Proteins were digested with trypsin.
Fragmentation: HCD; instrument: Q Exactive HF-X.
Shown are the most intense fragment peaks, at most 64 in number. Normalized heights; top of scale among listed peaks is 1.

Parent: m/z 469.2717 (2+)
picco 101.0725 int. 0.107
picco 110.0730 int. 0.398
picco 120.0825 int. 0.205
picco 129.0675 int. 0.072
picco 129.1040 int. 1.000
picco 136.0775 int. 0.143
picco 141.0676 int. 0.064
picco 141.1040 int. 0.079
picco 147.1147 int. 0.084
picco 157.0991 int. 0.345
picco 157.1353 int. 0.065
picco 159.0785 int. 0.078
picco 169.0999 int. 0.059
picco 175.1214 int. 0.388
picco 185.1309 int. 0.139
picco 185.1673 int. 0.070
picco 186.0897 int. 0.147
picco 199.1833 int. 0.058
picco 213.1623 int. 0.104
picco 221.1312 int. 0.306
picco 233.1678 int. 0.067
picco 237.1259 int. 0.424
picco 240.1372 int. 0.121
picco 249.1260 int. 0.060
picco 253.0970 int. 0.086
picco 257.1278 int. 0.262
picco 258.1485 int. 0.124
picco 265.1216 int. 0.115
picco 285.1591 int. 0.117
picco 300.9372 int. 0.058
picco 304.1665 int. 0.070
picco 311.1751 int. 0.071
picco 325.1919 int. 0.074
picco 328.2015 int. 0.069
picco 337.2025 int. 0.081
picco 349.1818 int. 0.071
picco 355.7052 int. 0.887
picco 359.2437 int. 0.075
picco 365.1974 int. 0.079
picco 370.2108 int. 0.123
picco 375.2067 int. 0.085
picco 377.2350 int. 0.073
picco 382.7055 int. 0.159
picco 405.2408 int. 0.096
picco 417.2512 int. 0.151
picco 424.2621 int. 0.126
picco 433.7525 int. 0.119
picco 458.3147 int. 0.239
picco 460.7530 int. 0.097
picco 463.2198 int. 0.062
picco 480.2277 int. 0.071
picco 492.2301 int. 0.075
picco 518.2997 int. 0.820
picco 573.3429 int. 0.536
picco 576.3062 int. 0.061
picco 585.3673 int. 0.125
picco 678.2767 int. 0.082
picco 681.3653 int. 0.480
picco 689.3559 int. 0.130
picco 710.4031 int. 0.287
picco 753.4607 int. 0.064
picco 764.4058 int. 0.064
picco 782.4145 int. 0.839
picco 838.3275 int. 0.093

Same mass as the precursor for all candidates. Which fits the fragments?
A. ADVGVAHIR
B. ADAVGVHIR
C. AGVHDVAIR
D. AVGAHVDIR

Pick C, AGVHDVAIR. b and y ions matched to peaks: 2 for A, 2 for B, 11 for C and 4 for D.

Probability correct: 0.99
Fragment ions:
a2	101.0725
imm(H)	110.0730
b2	129.0675
y1	175.1214
a4	337.2025
y6 2+	355.7052
y3	359.2437
b4	365.1974
y7 2+	405.2408
y8 2+	433.7525
y4	458.3147
prec-NH3 2+	460.7530
b5	480.2277
y5	573.3429
y6	710.4031